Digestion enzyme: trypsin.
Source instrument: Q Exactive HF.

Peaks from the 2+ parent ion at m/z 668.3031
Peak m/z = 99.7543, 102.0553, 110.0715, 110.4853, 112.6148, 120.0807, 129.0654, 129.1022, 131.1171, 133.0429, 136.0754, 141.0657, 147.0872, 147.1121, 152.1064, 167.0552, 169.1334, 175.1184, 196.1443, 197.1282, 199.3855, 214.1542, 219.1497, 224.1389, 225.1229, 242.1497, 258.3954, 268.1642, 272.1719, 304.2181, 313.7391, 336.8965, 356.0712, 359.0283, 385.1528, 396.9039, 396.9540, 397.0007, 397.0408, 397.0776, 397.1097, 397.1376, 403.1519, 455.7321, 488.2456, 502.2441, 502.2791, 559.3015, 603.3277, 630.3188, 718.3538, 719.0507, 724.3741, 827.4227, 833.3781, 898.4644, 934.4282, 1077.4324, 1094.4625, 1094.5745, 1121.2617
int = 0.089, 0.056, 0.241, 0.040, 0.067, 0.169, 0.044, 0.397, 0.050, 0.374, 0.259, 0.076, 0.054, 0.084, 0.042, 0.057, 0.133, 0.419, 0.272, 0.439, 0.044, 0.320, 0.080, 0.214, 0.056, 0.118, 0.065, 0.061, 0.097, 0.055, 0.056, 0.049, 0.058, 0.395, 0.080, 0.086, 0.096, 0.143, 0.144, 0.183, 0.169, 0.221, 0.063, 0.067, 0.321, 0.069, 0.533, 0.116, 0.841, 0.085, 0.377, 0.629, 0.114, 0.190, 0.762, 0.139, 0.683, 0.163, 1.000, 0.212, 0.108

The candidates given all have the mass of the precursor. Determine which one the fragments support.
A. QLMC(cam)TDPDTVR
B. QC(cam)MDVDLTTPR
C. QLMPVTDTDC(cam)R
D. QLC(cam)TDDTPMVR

D
Totals of matched b and y ions: 3 for A, 2 for B, 3 for C and 8 for D.

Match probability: 0.99
Fragment ions:
y9 1094.4625
y5 603.3277
y7 833.3781
y8 934.4282
y4 502.2791
y1 175.1184
y6 718.3538
imm(C(cam)) 133.0429
a2 214.1542
b2-H2O 224.1389
y9-NH3 1077.4324
b2 242.1497
b3-NH3 385.1528
b2-NH3 225.1229